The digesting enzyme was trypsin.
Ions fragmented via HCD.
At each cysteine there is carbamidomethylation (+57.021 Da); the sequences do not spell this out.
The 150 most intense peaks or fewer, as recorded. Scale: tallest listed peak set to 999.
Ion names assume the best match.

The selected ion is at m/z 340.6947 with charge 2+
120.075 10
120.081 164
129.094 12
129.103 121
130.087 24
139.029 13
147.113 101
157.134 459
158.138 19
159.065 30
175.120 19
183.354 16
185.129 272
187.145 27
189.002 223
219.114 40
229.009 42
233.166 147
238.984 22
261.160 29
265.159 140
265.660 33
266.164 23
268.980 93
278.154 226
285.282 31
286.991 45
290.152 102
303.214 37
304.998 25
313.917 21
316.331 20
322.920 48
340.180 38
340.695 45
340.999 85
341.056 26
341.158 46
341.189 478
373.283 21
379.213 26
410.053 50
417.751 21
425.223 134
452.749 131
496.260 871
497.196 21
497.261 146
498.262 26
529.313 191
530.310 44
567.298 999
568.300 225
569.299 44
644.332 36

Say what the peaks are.
imm. F	120.081
y1-H2O	129.103
y1-NH3	130.087
y1	147.113
a2	157.134
a2 M+1	158.138
b2	185.129
int(AF)	219.114
y2	278.154
int(AAF)	290.152
precursor 2+	340.695
y3	425.223
y4	496.260
y4 M+1	497.261
y4 M+2	498.262
y5	567.298
y5 M+1	568.300
y5 M+2	569.299

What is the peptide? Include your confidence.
{"LAAFMK": "confident"}

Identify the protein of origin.
Phosphoserine aminotransferase (PSAT1, Q9Y617), residues 357 to 362.

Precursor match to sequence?
The deviation from the calculated m/z of 340.6936 is +3.1 ppm.

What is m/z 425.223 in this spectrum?
What appears at m/z 425.223 is y3, namely the last 3 residues (FMK), charge 1+.

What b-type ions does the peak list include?
b2.